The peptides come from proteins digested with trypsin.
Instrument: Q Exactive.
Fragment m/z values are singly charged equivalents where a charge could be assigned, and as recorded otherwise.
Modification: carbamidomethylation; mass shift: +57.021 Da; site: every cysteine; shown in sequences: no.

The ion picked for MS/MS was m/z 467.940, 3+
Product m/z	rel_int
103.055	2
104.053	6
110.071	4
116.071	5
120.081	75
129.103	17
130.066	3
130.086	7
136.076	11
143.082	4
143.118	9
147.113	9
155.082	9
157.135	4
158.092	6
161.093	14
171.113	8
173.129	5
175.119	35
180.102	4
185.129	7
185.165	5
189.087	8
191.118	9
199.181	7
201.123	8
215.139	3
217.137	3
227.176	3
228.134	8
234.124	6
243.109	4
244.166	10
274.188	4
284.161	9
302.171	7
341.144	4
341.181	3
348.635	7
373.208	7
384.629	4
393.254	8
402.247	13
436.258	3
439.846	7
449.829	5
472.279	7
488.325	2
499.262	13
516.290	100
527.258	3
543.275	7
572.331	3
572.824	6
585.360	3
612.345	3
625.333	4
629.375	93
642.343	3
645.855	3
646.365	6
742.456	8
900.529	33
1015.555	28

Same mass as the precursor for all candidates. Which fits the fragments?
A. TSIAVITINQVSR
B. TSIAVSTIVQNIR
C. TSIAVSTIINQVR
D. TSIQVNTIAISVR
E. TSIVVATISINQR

Choice C (TSIAVSTIINQVR).

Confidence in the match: very high, 99%
Labelled peaks: 143.118 is AV-CO internal | 157.135 is IA-CO internal | 158.092 is y1-NH3 | 161.093 is a2 | 171.113 is AV internal | 173.129 is SI-CO internal | 175.119 is y1 | 185.129 is IA internal | 189.087 is b2 | 199.181 is II-CO internal | 201.123 is SI internal | 215.139 is TI internal | 227.176 is II internal | 228.134 is IN internal | 243.109 is NQ internal | 274.188 is y2 | 284.161 is b3-H2O | 302.171 is b3 | 373.208 is b4 | 402.247 is y3 | 472.279 is b5 | 499.262 is y4-NH3 | 516.290 is y4 | 612.345 is y5-NH3 | 629.375 is y5 | 642.343 is b7-H2O | 742.456 is y6